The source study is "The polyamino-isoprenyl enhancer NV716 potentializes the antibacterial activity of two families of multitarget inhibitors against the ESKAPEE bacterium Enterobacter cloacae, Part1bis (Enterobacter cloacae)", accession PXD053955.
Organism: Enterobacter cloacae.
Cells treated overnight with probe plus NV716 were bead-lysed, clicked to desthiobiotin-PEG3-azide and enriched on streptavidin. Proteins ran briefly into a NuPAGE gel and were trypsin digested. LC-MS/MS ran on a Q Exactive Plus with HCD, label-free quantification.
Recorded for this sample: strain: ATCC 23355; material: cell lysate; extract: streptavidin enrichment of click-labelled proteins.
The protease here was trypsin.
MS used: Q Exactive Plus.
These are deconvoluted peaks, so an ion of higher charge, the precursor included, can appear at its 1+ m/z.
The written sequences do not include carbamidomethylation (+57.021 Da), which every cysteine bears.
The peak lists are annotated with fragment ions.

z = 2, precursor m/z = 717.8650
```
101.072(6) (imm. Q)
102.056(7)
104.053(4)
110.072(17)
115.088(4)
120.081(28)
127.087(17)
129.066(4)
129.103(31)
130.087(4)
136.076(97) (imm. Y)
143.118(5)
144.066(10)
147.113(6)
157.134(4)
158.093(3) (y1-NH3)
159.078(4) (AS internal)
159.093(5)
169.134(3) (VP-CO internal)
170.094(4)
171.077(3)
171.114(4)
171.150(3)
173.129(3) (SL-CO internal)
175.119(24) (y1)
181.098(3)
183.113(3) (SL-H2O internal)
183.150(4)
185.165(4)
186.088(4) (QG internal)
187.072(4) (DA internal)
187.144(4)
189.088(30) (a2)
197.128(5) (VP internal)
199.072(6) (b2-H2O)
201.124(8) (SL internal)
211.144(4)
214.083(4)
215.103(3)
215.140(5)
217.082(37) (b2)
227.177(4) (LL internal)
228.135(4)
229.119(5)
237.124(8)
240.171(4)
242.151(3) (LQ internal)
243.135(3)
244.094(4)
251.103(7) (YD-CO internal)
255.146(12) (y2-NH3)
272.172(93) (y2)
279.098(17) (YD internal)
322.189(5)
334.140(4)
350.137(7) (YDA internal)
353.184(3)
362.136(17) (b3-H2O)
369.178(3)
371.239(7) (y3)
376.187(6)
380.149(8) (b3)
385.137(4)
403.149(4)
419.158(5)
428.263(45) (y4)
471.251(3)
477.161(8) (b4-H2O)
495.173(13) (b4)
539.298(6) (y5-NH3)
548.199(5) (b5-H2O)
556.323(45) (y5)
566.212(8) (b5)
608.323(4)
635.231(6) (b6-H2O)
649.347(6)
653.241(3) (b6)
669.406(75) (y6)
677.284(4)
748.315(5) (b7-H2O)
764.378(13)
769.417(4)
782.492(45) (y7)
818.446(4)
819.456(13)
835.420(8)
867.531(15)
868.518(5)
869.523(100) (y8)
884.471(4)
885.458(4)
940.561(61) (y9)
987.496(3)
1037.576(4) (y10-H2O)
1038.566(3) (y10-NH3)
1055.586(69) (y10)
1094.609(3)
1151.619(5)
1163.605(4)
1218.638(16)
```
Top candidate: DTYDASLLQGVPR (very strong)
Modifications: none
Elemental formula: C62H99N17O22
Matched intensity: 71%
Cleavages seen: 11 of 12
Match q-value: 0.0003
Protein match: NADPH-dependent 7-cyano-7-deazaguanine reductase (queF, A0A330GEI6)
Location: 22-34
Protein's organism: Enterobacter cloacae
Stretches of unproven order: D1-T2